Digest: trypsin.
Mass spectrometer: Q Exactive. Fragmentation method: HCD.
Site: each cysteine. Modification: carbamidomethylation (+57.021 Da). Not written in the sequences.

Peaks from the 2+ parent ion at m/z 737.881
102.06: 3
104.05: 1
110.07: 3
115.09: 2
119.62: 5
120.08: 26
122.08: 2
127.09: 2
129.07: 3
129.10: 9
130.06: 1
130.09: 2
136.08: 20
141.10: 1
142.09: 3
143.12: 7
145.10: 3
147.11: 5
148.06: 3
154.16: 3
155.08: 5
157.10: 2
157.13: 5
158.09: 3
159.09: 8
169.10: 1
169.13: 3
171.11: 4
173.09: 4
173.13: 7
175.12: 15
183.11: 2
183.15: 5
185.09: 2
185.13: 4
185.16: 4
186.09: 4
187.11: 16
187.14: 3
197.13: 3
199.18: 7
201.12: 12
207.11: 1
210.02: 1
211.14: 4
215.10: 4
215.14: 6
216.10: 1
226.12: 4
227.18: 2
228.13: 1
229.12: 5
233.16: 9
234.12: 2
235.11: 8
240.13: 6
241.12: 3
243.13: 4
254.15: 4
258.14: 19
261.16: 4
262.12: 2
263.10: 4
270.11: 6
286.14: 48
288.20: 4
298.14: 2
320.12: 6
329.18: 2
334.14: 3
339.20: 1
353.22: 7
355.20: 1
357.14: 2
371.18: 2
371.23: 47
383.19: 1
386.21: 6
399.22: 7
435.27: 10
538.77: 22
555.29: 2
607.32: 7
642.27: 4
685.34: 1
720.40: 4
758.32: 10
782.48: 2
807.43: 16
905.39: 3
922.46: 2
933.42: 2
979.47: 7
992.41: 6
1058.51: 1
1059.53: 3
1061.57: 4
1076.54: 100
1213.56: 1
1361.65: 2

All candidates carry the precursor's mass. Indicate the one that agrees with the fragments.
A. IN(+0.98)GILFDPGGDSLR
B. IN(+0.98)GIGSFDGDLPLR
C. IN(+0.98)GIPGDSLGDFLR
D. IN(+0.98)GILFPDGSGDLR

Select C (IN(+0.98)GIPGDSLGDFLR). Match counts for b and y ions: 8 for A, 8 for B, 14 for C and 8 for D.

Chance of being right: 99%
Ions assigned:
| m/z | ion |
|---|---|
| 120.08 | imm. F |
| 127.09 | internal PG-CO |
| 143.12 | internal GI-CO |
| 155.08 | internal PG |
| 158.09 | y1-NH3 |
| 171.11 | internal GI |
| 175.12 | y1 |
| 183.15 | internal IP-CO |
| 201.12 | a2 |
| 211.14 | internal IP |
| 229.12 | b2 |
| 233.16 | internal FL-CO |
| 235.11 | internal DF-CO |
| 258.14 | a3 |
| 261.16 | internal FL |
| 263.10 | internal DF |
| 270.11 | internal PGD |
| 286.14 | b3 |
| 288.20 | y2 |
| 320.12 | internal GDF |
| 357.14 | internal PGDS |
| 371.23 | a4 |
| 383.19 | internal N(+0.98)GIP |
| 399.22 | b4 |
| 435.27 | y3 |
| 538.77 | y10²⁺ |
| 607.32 | y5 |
| 720.40 | y6 |
| 807.43 | y7 |
| 922.46 | y8 |
| 979.47 | y9 |
| 1058.51 | y10-H2O |
| 1076.54 | y10 |
| 1361.65 | y13 |